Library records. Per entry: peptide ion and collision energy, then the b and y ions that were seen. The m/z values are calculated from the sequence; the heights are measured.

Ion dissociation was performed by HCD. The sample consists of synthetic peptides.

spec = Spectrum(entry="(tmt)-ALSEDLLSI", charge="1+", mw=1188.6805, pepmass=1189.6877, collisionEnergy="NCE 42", ions={
    219.1339: (1, "y2"),
    301.2073: (88, "b1"),
    414.2914: (37, "b2"),
    501.3234: (21, "b3"),
    630.3660: (16, "b4"),
    745.3929: (100, "b5"),
    858.4770: (6, "b6")
})

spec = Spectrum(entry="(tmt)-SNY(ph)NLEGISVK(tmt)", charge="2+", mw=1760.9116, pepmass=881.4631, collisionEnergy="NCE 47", ions={
    317.2022: (66, "b1"),
    376.2757: (100, "y1"),
    431.2452: (70, "b2"),
    475.3441: (25, "y2"),
    562.3762: (40, "y3"),
    674.2748: (18, "b3"),
    675.4603: (6, "y4"),
    732.4817: (13, "y5"),
    788.3177: (43, "b4"),
    861.5243: (5, "y6"),
    901.4018: (10, "b5"),
    1030.4445: (10, "b6"),
    1087.4658: (8, "b7")
})

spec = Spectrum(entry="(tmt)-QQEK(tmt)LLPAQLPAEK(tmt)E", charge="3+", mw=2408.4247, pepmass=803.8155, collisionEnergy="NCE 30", ions={
    358.2288: (2, "b1"),
    401.7290: (7, "y5^2"),
    458.2711: (1, "y6^2"),
    486.2874: (1, "b2"),
    486.7976: (3, "b4^2"),
    505.3183: (4, "y2"),
    543.3396: (16, "b5^2"),
    599.8817: (61, "b6^2"),
    606.3453: (4, "y9^2"),
    615.3300: (1, "b3"),
    634.3609: (2, "y3"),
    648.4080: (3, "b7^2"),
    683.9266: (9, "b8^2"),
    705.3980: (2, "y4"),
    747.9559: (28, "b9^2"),
    802.4508: (36, "y5"),
    804.4979: (100, "b10^2"),
    898.0583: (1, "y12^2"),
    915.5349: (5, "y6"),
    1043.5934: (2, "y7"),
    1198.7560: (4, "b6"),
    1211.6833: (10, "y9")
})

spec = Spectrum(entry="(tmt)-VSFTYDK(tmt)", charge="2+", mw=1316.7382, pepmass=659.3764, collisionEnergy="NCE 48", ions={
    329.2386: (78, "b1"),
    376.2757: (100, "y1"),
    416.2707: (68, "b2"),
    491.3027: (19, "y2"),
    563.3391: (22, "b3"),
    654.3660: (13, "y3"),
    664.3867: (15, "b4"),
    755.4137: (10, "y4"),
    827.4501: (2, "b5"),
    902.4821: (3, "y5"),
    942.4770: (5, "b6"),
    989.5141: (5, "y6")
})

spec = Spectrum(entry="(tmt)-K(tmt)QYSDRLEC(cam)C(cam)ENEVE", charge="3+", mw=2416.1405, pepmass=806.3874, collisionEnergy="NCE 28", ions={
    148.0604: (28, "y1"),
    247.1288: (36, "y2"),
    439.7787: (4, "b3^2"),
    540.8081: (28, "b5^2"),
    739.9220: (16, "b8^2"),
    819.9373: (4, "b9^2"),
    964.4739: (16, "b11^2"),
    1021.4954: (24, "b12^2"),
    1086.0167: (100, "b13^2"),
    1135.5509: (12, "b14^2")
})

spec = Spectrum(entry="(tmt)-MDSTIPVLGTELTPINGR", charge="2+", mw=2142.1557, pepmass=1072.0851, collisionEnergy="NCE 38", ions={
    175.1190: (18, "y1"),
    232.1404: (6, "y2"),
    346.1833: (4, "y3"),
    361.2107: (17, "b1"),
    476.2376: (59, "b2"),
    556.3202: (26, "y5"),
    563.2697: (23, "b3"),
    657.3679: (4, "y6"),
    664.3173: (100, "b4"),
    770.4519: (20, "y7"),
    777.4014: (69, "b5"),
    899.4945: (4, "y8"),
    973.5226: (14, "b7"),
    1000.5422: (4, "y9"),
    1057.5636: (19, "y10"),
    1086.6067: (6, "b8"),
    1170.6477: (10, "y11"),
    1269.7162: (6, "y12"),
    1366.7689: (64, "y13"),
    1667.9326: (10, "y16")
})